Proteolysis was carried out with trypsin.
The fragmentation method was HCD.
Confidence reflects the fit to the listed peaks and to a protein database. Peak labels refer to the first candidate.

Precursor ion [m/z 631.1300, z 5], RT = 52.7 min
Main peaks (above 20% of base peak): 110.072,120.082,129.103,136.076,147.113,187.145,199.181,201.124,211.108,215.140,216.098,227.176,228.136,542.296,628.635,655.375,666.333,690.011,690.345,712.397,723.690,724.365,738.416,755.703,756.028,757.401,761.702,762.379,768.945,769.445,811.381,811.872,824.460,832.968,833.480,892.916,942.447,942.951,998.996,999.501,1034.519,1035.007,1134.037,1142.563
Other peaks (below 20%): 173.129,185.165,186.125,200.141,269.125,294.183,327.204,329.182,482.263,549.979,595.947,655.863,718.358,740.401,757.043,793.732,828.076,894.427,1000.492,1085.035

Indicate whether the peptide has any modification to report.
None.

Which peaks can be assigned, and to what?
immonium H: 110.07
immonium F: 120.08
y1-H2O+: 129.10
immonium Y: 136.08
y1+: 147.11
a2+: 200.14
b2-NH3+: 211.11
b2+: 228.14
b3+: 327.20
int(SQL): 329.18
y4+: 482.26
b5+: 542.30
y14+++: 628.64
b6+: 655.38
y15+++: 666.33
y16+++: 690.01
y16+++ 13C: 690.35
y17+++: 723.69
b7-H2O+: 738.42
y18+++: 761.70
y12++: 811.38
y13++: 892.92
y14++: 942.45
y14++ 13C: 942.95
y15++: 999.00
y15++ 13C: 999.50
y16++: 1034.52
y17++: 1085.04

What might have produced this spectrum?
1. LNVSQLTINTAIVYMHRFYMHHSFTK, 99%

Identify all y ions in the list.
y1, y4, y12, y13, y14, y15, y16, y17 and y18.

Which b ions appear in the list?
b2, b3, b5 and b6.

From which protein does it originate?
Cyclin-T2 (CCNT2, O60583), residues 51 to 76.